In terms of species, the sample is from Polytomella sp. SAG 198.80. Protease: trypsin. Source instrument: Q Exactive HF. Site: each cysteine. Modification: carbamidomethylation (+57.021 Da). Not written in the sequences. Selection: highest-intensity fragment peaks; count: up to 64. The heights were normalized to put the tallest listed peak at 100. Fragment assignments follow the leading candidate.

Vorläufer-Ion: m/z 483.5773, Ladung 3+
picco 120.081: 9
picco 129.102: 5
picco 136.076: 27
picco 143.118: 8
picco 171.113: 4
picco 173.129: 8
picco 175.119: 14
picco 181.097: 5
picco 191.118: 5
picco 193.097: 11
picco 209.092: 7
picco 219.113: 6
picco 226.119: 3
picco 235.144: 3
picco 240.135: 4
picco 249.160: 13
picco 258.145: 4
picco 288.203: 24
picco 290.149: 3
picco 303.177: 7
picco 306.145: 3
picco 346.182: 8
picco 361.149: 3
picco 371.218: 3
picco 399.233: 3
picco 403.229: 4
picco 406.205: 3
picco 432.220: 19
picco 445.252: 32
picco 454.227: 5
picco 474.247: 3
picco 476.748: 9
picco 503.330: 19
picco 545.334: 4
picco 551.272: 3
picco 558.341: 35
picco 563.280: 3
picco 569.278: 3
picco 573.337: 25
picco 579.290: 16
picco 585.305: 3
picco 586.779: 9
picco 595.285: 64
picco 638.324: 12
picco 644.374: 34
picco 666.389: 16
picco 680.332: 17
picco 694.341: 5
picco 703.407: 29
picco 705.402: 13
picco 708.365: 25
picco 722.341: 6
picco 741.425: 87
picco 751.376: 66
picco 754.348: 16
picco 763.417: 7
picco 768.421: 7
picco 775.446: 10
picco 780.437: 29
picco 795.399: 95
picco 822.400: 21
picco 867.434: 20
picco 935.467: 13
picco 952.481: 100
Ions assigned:
| m/z | ion |
|---|---|
| 175.119 | y1 |
| 503.330 | y4 |
| 666.389 | y5 |
| 780.437 | y6 |
| 952.481 | y8 |
| 476.748 | y8++ |
| 586.779 | y10++ |
| 763.417 | y6-NH3 |
| 935.467 | y8-NH3 |
| 249.160 | a2 |
| 136.076 | Y immonium |
Candidate peptides:
* YLGYGDNYSIKR - firm
Modified residues: none
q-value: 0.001
Precursor neutral mass: 1447.710 Da